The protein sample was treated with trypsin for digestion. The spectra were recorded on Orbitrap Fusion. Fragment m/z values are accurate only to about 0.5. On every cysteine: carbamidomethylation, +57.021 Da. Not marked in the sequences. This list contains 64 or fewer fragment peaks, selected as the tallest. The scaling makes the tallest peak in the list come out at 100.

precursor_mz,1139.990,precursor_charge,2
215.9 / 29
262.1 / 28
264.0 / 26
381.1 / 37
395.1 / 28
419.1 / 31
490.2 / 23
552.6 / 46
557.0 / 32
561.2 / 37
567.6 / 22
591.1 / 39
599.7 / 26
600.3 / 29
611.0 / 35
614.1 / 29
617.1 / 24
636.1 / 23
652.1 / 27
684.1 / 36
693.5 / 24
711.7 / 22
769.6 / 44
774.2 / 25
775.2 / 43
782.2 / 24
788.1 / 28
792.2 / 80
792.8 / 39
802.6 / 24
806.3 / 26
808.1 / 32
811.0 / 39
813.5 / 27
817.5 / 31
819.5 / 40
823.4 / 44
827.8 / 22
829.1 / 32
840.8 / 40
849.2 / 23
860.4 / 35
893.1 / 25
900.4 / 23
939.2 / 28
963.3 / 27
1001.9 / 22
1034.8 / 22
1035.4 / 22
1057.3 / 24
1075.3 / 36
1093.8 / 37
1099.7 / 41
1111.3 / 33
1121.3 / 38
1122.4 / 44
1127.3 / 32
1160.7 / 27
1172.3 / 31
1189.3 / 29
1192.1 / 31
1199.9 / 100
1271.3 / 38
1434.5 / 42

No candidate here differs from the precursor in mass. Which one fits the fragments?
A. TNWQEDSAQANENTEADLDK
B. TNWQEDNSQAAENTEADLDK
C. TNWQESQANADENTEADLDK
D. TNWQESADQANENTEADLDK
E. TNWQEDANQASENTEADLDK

Option E.

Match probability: 99%
Fragment ions: 262.1 = y2, 490.2 = y4, 561.2 = y5, 1121.3 = y10, 1434.5 = y13, 811.0 = y15^2, 939.2 = y17^2, 215.9 = b2, 774.2 = b6